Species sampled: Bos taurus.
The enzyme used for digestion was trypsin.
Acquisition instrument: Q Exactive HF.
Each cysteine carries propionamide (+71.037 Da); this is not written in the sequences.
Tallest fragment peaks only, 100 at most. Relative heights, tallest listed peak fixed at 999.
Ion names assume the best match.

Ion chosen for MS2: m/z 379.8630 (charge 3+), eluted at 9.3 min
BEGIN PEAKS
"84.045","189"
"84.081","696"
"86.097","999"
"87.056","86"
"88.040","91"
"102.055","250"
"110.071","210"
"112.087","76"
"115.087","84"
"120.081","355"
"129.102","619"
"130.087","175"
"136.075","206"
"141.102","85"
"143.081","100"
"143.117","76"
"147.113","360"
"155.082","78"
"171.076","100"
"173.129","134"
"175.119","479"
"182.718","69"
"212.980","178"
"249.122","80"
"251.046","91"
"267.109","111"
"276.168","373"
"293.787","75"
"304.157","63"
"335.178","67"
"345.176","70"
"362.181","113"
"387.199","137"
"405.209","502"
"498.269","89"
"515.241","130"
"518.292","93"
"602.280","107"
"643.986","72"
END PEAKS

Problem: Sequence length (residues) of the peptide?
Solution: It contains 10 residues.

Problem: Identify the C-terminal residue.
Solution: That is arginine (R).

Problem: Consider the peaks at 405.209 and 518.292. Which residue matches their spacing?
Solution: The difference is 113.083, which corresponds to leucine or isoleucine (L/I), residue mass 113.084.

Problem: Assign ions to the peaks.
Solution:
y1+ +R	175.119
y2+ +T	276.168
y3+ +E	405.209
y4+ +L	518.292
b3+ +KES	345.176
y3-H2O+	387.199
b5-H2O+	515.241
b6-H2O+	602.280
immonium E-H2O	84.045
immonium K-NH3	84.081
immonium L/I	86.097
immonium E	102.055
immonium R-NH3	112.087

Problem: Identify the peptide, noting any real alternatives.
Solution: KESTSSLETR (prob. 99%)

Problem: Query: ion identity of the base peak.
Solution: The peak at m/z 86.097 belongs to immonium L/I, i.e. the immonium ion of leucine or isoleucine.

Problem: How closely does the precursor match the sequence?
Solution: Calc. m/z 379.8631, error -0.1 ppm.

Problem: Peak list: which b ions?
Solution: b3.

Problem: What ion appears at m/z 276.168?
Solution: The identity of the m/z 276.168 peak is y2+: the last 2 residues (TR), charge 1+.